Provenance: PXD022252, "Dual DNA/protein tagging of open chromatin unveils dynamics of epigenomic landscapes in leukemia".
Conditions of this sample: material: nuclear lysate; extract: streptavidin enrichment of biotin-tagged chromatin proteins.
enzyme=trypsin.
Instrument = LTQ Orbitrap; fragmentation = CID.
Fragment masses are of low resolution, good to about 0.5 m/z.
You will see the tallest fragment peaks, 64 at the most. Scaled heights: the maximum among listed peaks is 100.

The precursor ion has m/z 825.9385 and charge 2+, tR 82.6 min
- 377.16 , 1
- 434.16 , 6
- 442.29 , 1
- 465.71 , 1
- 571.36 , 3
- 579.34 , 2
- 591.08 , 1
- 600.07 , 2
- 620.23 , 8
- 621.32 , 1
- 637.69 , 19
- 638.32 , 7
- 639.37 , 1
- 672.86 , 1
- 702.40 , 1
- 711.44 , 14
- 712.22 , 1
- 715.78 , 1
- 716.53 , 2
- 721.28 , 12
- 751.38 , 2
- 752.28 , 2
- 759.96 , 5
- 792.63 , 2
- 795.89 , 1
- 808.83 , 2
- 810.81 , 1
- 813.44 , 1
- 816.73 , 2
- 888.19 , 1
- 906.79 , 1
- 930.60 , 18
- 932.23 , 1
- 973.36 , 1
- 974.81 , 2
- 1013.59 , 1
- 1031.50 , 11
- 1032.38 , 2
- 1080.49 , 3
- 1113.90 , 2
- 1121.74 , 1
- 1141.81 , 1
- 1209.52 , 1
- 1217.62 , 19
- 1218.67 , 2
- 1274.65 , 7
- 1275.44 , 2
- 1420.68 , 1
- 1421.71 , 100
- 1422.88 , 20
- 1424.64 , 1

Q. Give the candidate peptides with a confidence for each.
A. (+229.16)-IVEPYVTWGFPN (99%)

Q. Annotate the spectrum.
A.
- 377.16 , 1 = y_3
- 434.16 , 6 = y_4
- 442.29 , 1 = unknown
- 465.71 , 1 = unknown
- 571.36 , 3 = b_3
- 579.34 , 2 = unknown
- 591.08 , 1 = unknown
- 600.07 , 2 = unknown
- 620.23 , 8 = y_5
- 621.32 , 1 = y_5 13C
- 637.69 , 19 = unknown
- 638.32 , 7 = unknown
- 639.37 , 1 = unknown
- 672.86 , 1 = unknown
- 702.40 , 1 = unknown
- 711.44 , 14 = unknown
- 712.22 , 1 = unknown
- 715.78 , 1 = unknown
- 716.53 , 2 = unknown
- 721.28 , 12 = y_6
- 751.38 , 2 = unknown
- 752.28 , 2 = unknown
- 759.96 , 5 = unknown
- 792.63 , 2 = unknown
- 795.89 , 1 = unknown
- 808.83 , 2 = unknown
- 810.81 , 1 = unknown
- 813.44 , 1 = unknown
- 816.73 , 2 = unknown
- 888.19 , 1 = unknown
- 906.79 , 1 = unknown
- 930.60 , 18 = b_6
- 932.23 , 1 = unknown
- 973.36 , 1 = unknown
- 974.81 , 2 = unknown
- 1013.59 , 1 = unknown
- 1031.50 , 11 = b_7
- 1032.38 , 2 = b_7 13C
- 1080.49 , 3 = y_9
- 1113.90 , 2 = unknown
- 1121.74 , 1 = unknown
- 1141.81 , 1 = unknown
- 1209.52 , 1 = unknown
- 1217.62 , 19 = b_8
- 1218.67 , 2 = b_8 13C
- 1274.65 , 7 = b_9
- 1275.44 , 2 = unknown
- 1420.68 , 1 = unknown
- 1421.71 , 100 = b_10
- 1422.88 , 20 = b_10 13C
- 1424.64 , 1 = unknown

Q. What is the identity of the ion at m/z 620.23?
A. Ion y_5 is the peak at m/z 620.23: the last 5 residues (WGFPN), charge 1+.